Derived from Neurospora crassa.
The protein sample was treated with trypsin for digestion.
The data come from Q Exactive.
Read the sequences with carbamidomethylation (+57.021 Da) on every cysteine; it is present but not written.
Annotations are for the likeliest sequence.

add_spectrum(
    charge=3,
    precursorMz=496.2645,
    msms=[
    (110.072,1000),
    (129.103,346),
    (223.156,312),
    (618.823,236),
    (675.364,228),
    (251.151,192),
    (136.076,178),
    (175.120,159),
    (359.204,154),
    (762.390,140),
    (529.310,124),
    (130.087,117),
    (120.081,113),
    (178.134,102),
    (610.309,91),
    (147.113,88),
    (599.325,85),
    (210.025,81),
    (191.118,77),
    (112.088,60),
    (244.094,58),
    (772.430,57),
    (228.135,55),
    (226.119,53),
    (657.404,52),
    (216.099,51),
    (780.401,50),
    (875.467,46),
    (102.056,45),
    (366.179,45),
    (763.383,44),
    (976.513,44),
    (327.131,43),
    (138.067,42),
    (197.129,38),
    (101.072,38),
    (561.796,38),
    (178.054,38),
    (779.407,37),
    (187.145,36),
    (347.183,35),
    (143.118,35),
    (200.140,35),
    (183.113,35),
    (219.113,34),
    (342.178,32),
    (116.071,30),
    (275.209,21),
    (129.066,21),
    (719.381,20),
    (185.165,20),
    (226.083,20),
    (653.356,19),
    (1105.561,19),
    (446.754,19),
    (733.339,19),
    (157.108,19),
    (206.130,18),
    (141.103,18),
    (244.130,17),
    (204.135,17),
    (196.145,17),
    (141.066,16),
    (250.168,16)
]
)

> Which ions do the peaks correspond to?
y1+ +R (175.120), y3+ +PS (359.204), y6+ +YTR (779.407), y7++ +L (446.754), y9++ +ET (561.796), y10++ +N (618.823), y11++ +L (675.364), b2+ +HL (251.151), y1-H2O+ (157.108), y3-NH3+ (342.178), y5-NH3+ (599.325), y6-NH3+ (762.390), y7-NH3+ (875.467), y8-NH3+ (976.513), y9-NH3+ (1105.561), y10-NH3++ (610.309), b3-H2O+ (347.183), a2+ (223.156), int LN-CO (200.140), int NE-CO (216.099), int NE-H2O (226.083), int LN (228.135), int NE (244.094), imm E (102.056), imm H (110.072), imm R-NH3 (112.088), imm Y (136.076)

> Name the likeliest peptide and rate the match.
HLNETLYTRPSR
Certainty: 99%

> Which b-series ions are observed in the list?
b2.